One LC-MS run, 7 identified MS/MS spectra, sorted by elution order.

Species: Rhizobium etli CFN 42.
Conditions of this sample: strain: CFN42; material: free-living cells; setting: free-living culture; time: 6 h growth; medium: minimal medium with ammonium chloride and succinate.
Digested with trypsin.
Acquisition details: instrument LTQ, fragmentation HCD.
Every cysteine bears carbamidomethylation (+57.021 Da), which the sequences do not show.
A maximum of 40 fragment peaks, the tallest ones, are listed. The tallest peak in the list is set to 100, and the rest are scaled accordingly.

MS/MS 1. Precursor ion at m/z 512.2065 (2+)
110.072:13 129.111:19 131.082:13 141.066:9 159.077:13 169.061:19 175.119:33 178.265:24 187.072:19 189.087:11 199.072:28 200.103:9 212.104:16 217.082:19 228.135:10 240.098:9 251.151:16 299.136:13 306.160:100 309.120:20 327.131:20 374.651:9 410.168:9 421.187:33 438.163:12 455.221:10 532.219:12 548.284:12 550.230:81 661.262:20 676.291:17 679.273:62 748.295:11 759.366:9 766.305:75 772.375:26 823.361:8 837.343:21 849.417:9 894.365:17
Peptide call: EGASEEDMR
ID confidence: confident, 99%
Matched intensity: 70% | Backbone bonds with an ion: 8 of 8 | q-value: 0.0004 | Species: Rhizobium etli
Labelled peaks:
110.072 13 unknown
129.111 19 unknown
131.082 13 unknown
141.066 9 unknown
159.077 13 a2
169.061 19 b2-18
175.119 33 y1
178.265 24 unknown
187.072 19 b2
189.087 11 int. SE-28
199.072 28 int. SE-18
200.103 9 unknown
212.104 16 unknown
217.082 19 int. SE
228.135 10 unknown
240.098 9 b3-18
251.151 16 unknown
299.136 13 unknown
306.160 100 y2
309.120 20 unknown
327.131 20 b4-18
374.651 9 y6-18^2+
410.168 9 y7-18^2+
421.187 33 y3
438.163 12 unknown
455.221 10 unknown
532.219 12 y4-18
548.284 12 unknown
550.230 81 y4
661.262 20 y5-18
676.291 17 unknown
679.273 62 y5
748.295 11 y6-18
759.366 9 unknown
766.305 75 y6
772.375 26 unknown
823.361 8 unknown
837.343 21 y7
849.417 9 unknown
894.365 17 y8

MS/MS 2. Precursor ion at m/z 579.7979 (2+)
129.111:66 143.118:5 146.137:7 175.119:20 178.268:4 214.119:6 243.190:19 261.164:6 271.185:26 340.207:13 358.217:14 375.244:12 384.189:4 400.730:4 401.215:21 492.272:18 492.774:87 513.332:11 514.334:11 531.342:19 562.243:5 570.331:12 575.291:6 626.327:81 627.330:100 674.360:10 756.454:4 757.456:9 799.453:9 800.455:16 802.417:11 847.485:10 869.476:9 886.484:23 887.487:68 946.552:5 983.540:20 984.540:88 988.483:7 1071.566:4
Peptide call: GLGEGGNASLQR
ID confidence: fairly confident, 90%
Matched intensity: 5% | Backbone bonds with an ion: 3 of 11 | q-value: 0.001 | Species: Rhizobium etli
Labelled peaks:
129.111 66 unknown
143.118 5 a2
146.137 7 unknown
175.119 20 y1
178.268 4 unknown
214.119 6 unknown
243.190 19 unknown
261.164 6 unknown
271.185 26 unknown
340.207 13 unknown
358.217 14 unknown
375.244 12 unknown
384.189 4 unknown
400.730 4 unknown
401.215 21 unknown
492.272 18 unknown
492.774 87 unknown
513.332 11 unknown
514.334 11 unknown
531.342 19 unknown
562.243 5 unknown
570.331 12 unknown
575.291 6 unknown
626.327 81 unknown
627.330 100 unknown
674.360 10 unknown
756.454 4 unknown
757.456 9 unknown
799.453 9 unknown
800.455 16 unknown
802.417 11 y8
847.485 10 unknown
869.476 9 unknown
886.484 23 unknown
887.487 68 unknown
946.552 5 unknown
983.540 20 unknown
984.540 88 unknown
988.483 7 y10
1071.566 4 unknown

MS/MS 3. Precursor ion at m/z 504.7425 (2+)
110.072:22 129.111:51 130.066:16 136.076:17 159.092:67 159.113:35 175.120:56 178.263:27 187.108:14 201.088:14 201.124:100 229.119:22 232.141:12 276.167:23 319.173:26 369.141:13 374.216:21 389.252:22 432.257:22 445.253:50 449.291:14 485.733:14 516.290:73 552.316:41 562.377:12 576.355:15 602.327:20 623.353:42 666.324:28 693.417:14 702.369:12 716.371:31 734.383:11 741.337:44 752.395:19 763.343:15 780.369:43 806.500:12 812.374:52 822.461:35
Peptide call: DLNSM[Oxidation]LSGR
ID confidence: confident, 99%
Matched intensity: 32% | Backbone bonds with an ion: 6 of 8 | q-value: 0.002 | Species: Rhizobium etli
Labelled peaks:
110.072 22 unknown
129.111 51 unknown
130.066 16 unknown
136.076 17 unknown
159.092 67 unknown
159.113 35 unknown
175.120 56 y1
178.263 27 unknown
187.108 14 unknown
201.088 14 unknown
201.124 100 a2
229.119 22 b2
232.141 12 y2
276.167 23 unknown
319.173 26 y3
369.141 13 unknown
374.216 21 unknown
389.252 22 unknown
432.257 22 y4
445.253 50 unknown
449.291 14 unknown
485.733 14 unknown
516.290 73 unknown
552.316 41 unknown
562.377 12 unknown
576.355 15 unknown
602.327 20 y6-64
623.353 42 unknown
666.324 28 y6
693.417 14 unknown
702.369 12 unknown
716.371 31 y7-64
734.383 11 unknown
741.337 44 unknown
752.395 19 unknown
763.343 15 y7-17
780.369 43 y7
806.500 12 unknown
812.374 52 unknown
822.461 35 unknown

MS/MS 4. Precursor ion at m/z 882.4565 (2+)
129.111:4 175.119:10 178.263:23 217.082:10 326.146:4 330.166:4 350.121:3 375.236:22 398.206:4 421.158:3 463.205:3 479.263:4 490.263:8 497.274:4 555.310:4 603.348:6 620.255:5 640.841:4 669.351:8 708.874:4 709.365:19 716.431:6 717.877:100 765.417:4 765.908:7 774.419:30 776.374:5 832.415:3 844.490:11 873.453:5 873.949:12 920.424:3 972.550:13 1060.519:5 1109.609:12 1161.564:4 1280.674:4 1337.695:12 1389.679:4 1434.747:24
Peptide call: TDLPGGNHQQLLDSIR
ID confidence: confident, 99%
Matched intensity: 85% | Backbone bonds with an ion: 12 of 15 | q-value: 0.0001 | Species: Rhizobium etli
Labelled peaks:
129.111 4 unknown
175.119 10 y1
178.263 23 unknown
217.082 10 b2
326.146 4 int. PGGN
330.166 4 b3
350.121 3 unknown
375.236 22 y3
398.206 4 unknown
421.158 3 unknown
463.205 3 int. PGGNH
479.263 4 unknown
490.263 8 y4
497.274 4 unknown
555.310 4 y9^2+
603.348 6 y5
620.255 5 unknown
640.841 4 y11^2+
669.351 8 y12^2+
708.874 4 y13-18^2+
709.365 19 y13-17^2+
716.431 6 y6
717.877 100 y13^2+
765.417 4 y14-18^2+
765.908 7 y14-17^2+
774.419 30 y14^2+
776.374 5 unknown
832.415 3 unknown
844.490 11 y7
873.453 5 parent-18^2+
873.949 12 parent-17^2+
920.424 3 b9
972.550 13 y8
1060.519 5 unknown
1109.609 12 y9
1161.564 4 b11
1280.674 4 y11
1337.695 12 y12
1389.679 4 b13
1434.747 24 y13

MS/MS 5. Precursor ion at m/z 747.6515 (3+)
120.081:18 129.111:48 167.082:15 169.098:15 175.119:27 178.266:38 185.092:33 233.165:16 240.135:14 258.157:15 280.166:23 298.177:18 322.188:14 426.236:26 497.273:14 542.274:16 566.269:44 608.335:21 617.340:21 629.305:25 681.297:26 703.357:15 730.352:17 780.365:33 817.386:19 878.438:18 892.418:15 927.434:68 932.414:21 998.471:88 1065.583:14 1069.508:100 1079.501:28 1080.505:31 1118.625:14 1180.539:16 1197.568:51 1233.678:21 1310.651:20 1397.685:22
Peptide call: ASVQYFDPDNGDDSTSGYFR
ID confidence: fairly confident, 90%
Matched intensity: 16% | Backbone bonds with an ion: 7 of 19 | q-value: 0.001 | Species: Rhizobium etli
Labelled peaks:
120.081 18 immonium F
129.111 48 unknown
167.082 15 unknown
169.098 15 unknown
175.119 27 y1
178.266 38 unknown
185.092 33 unknown
233.165 16 unknown
240.135 14 b3-18
258.157 15 unknown
280.166 23 unknown
298.177 18 unknown
322.188 14 y2
426.236 26 unknown
497.273 14 unknown
542.274 16 y4
566.269 44 unknown
608.335 21 unknown
617.340 21 unknown
629.305 25 y5
681.297 26 unknown
703.357 15 unknown
730.352 17 y6
780.365 33 unknown
817.386 19 y7
878.438 18 unknown
892.418 15 unknown
927.434 68 unknown
932.414 21 y8
998.471 88 unknown
1065.583 14 unknown
1069.508 100 unknown
1079.501 28 unknown
1080.505 31 unknown
1118.625 14 unknown
1180.539 16 unknown
1197.568 51 unknown
1233.678 21 unknown
1310.651 20 unknown
1397.685 22 unknown

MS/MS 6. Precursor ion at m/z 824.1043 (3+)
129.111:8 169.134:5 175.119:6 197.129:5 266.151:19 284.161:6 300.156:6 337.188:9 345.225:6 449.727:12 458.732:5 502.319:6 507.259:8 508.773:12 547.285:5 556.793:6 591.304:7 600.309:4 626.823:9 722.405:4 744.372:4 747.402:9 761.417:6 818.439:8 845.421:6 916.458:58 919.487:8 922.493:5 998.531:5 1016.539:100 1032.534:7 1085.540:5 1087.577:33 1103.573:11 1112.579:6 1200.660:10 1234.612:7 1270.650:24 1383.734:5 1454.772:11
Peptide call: RVEEVMTAPVSAIAPTASLSDAVR
ID confidence: confident, 99%
Matched intensity: 84% | Backbone bonds with an ion: 15 of 23 | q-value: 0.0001 | Species: Rhizobium etli
Labelled peaks:
129.111 8 unknown
169.134 5 int. PV-28
175.119 6 y1
197.129 5 int. PV
266.151 19 int. PVS-18
284.161 6 int. PVS
300.156 6 unknown
337.188 9 unknown
345.225 6 y3
449.727 12 b8-18^2+
458.732 5 b8^2+
502.319 6 unknown
507.259 8 b9^2+
508.773 12 y10^2+
547.285 5 y5
556.793 6 b10^2+
591.304 7 b11-18^2+
600.309 4 b11^2+
626.823 9 b12-18^2+
722.405 4 unknown
744.372 4 b6
747.402 9 y7
761.417 6 unknown
818.439 8 y8
845.421 6 b7
916.458 58 b8
919.487 8 y9
922.493 5 unknown
998.531 5 y10-18
1016.539 100 y10
1032.534 7 unknown
1085.540 5 unknown
1087.577 33 y11
1103.573 11 unknown
1112.579 6 b10
1200.660 10 y12
1234.612 7 unknown
1270.650 24 b12
1383.734 5 b13
1454.772 11 b14

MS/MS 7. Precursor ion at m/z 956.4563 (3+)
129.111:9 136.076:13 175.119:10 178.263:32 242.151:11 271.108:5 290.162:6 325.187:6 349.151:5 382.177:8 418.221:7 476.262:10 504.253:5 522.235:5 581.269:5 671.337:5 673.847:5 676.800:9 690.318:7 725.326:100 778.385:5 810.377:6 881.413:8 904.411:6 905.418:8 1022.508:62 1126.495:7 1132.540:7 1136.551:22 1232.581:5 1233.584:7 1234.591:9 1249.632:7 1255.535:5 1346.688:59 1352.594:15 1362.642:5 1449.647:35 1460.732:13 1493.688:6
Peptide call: AESVANVLSDVYGIPPENMATQGYGER
ID confidence: fairly confident, 90%
Matched intensity: 41% | Backbone bonds with an ion: 9 of 26 | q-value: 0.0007 | Species: Rhizobium etli
Labelled peaks:
129.111 9 unknown
136.076 13 immonium Y
175.119 10 y1
178.263 32 unknown
242.151 11 unknown
271.108 5 unknown
290.162 6 unknown
325.187 6 unknown
349.151 5 int. QGY
382.177 8 unknown
418.221 7 unknown
476.262 10 unknown
504.253 5 unknown
522.235 5 unknown
581.269 5 y5
671.337 5 b7
673.847 5 unknown
676.800 9 y12^2+
690.318 7 unknown
725.326 100 y13^2+
778.385 5 unknown
810.377 6 y7
881.413 8 y8
904.411 6 unknown
905.418 8 unknown
1022.508 62 unknown
1126.495 7 y10
1132.540 7 unknown
1136.551 22 unknown
1232.581 5 y23-17^2+
1233.584 7 unknown
1234.591 9 unknown
1249.632 7 unknown
1255.535 5 y11
1346.688 59 unknown
1352.594 15 y12
1362.642 5 unknown
1449.647 35 y13
1460.732 13 unknown
1493.688 6 unknown